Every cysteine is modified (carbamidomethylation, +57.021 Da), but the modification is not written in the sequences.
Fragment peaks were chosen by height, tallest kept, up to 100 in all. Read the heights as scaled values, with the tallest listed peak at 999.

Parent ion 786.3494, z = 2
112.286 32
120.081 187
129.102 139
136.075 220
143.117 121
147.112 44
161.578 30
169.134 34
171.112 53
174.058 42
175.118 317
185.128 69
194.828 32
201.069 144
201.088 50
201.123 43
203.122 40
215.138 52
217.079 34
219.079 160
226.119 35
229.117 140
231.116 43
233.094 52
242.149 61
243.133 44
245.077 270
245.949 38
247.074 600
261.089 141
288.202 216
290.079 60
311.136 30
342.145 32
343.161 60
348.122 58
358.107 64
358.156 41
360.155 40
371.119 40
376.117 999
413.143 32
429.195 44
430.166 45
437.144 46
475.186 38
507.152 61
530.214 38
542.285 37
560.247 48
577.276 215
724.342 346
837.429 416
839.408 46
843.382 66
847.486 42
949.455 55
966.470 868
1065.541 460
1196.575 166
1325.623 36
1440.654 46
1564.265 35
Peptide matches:
1) MDEMVELFCELR, secure, 99%
Modifications: only the fixed ones
Elemental formula: C66H106N16O22S3
Precursor error: +0.8 ppm
Matched intensity: 79%
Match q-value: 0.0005
Order not fixed by the main ion series: C9-E10
Fragment assignments:
m/z 376.12: b3
m/z 966.47: y7
m/z 247.07: b2
m/z 1065.54: y8
m/z 837.43: y6
m/z 724.34: y5
m/z 175.12: y1
m/z 245.08: internal-DE
m/z 288.20: y2
m/z 577.28: y4
m/z 120.08: immonium F
m/z 1196.58: y9
m/z 219.08: a2
m/z 261.09: internal-EM
m/z 229.12: internal-VE
m/z 358.11: b3-H2O
m/z 507.15: b4
m/z 290.08: internal-CE
m/z 348.12: a3
m/z 949.46: y7-NH3
m/z 215.14: internal-EL-CO
m/z 233.09: internal-EM-CO
m/z 560.25: y4-NH3
m/z 437.14: internal-FCE
m/z 1440.65: y11
m/z 243.13: internal-EL
m/z 231.12: internal-MV
m/z 201.12: internal-VE-CO
m/z 360.16: internal-EMV
m/z 203.12: internal-MV-CO
m/z 475.19: internal-DEMV
m/z 1325.62: y10
m/z 217.08: internal-DE-CO
m/z 342.15: internal-EMV-H2O

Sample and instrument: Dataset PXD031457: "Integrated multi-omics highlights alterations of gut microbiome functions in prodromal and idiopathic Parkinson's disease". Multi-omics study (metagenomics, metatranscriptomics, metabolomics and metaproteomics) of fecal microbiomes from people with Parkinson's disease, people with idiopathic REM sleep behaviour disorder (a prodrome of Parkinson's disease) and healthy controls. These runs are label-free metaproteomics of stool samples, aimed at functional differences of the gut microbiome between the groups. The sample: organism: human gut metagenome; material: feces. The proteins were cleaved with trypsin. Acquisition was done on Q Exactive HF.